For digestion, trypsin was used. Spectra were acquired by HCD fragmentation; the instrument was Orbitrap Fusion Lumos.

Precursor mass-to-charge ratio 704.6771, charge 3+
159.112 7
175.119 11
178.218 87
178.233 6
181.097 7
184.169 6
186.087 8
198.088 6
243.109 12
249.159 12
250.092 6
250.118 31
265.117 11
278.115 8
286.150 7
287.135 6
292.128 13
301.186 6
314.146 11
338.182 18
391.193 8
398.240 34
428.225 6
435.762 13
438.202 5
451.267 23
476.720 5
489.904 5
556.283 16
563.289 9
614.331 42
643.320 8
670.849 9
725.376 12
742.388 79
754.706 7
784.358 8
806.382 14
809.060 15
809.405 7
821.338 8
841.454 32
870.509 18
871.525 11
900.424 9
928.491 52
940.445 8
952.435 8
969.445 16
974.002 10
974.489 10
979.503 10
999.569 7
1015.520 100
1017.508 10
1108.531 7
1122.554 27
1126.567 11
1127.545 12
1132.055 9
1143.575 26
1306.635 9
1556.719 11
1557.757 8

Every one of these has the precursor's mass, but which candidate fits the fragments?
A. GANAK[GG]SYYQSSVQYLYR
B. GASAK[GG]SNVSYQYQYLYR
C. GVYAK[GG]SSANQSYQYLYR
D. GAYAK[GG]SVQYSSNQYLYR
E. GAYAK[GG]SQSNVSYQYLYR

Answer: A

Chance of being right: 99%
Labelled peaks: {"y(1)": 175.119, "int(AN)": 186.087, "b(3)": 243.109, "a(4)": 286.150, "int(YQ)": 292.128, "b(4)": 314.146, "y(2)": 338.182, "int(NAK[GG])": 428.225, "y(3)": 451.267, "b(5)": 556.283, "y(9)-H2O^2+": 563.289, "y(4)": 614.331, "b(6)": 643.320, "y(5)": 742.388, "b(7)": 806.382, "y(6)": 841.454, "y(7)": 928.491, "b(8)": 969.445, "y(8)": 1015.520, "y(9)-NH3": 1126.567, "y(9)": 1143.575, "y(10)": 1306.635, "y(12)": 1556.719}